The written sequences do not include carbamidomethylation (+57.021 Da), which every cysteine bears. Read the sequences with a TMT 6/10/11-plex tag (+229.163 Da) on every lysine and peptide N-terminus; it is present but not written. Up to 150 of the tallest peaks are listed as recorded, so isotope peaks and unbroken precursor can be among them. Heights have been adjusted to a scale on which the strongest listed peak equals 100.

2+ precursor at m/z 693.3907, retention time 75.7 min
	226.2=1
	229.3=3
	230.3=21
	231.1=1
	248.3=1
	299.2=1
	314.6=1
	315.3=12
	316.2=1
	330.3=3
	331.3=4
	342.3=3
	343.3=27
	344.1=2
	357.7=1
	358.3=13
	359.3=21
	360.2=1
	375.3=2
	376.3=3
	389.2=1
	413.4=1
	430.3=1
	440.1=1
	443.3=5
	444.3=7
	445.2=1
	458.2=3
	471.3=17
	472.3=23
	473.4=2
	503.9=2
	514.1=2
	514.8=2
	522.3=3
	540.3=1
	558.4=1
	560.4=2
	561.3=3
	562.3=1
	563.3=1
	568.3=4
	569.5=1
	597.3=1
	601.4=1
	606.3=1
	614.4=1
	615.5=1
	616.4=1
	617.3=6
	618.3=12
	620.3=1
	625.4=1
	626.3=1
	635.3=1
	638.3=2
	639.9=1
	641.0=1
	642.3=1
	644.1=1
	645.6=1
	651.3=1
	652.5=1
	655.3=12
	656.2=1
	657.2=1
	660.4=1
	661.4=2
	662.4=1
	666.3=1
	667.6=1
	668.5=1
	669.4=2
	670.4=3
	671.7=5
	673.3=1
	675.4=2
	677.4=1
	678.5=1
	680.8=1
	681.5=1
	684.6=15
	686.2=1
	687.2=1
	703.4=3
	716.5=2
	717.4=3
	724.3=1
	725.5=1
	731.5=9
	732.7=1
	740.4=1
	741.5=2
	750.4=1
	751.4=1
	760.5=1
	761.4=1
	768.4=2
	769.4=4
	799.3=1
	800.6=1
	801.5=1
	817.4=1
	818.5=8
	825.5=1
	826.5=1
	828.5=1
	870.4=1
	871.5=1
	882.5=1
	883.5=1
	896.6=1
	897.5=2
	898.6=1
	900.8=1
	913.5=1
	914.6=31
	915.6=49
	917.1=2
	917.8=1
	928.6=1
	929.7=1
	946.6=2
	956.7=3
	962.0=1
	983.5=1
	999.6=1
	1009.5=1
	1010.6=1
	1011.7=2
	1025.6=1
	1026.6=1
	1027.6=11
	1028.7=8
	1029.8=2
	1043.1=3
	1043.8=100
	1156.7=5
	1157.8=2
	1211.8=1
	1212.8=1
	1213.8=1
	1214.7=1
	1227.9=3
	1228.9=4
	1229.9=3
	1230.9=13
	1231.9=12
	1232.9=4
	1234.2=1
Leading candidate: LPQYPQAPSR
ID confidence: good
Other possibilities: LQPYPQAPSR [speculative]
Two adjacent residues could be the other way round.
Formula: C60[13C]4H101N16[15N]O17
Theoretical neutral mass: 1384.7666 Da
Share of listed intensity explained: 40%
Bond coverage: 5 of 9
Protein match: Heat shock 70 kDa protein 14 (PAPYR_6858, A0ABQ8UEE5)
Precursor neutral mass: 1384.767 Da
Fragment assignments under the best match: y9 (1043.8), b1 (343.3), y3 (359.3), parent-H2O++ (684.6), a1 (315.3), y6 (655.3), b7 (1027.6), b4 (731.5), y7 (818.5), b7 M+1 (1028.7), b3 (568.3), y9++ (522.3), y3-NH3 (342.3), b6 (956.7), a4 (703.4), y3 M+1 (360.2), y6 M+1 (656.2)

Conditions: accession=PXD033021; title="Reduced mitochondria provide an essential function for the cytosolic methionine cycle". The sample was obtained from Paratrimastix pyriformis. Sample details: material: cells; tmt channels: differential centrifugation subcellular fractions (LOPIT). Digestion was done with trypsin. Fragment spectra were generated by CID and measured on Orbitrap Fusion. Fragment masses are of low resolution, good to about 0.5 m/z.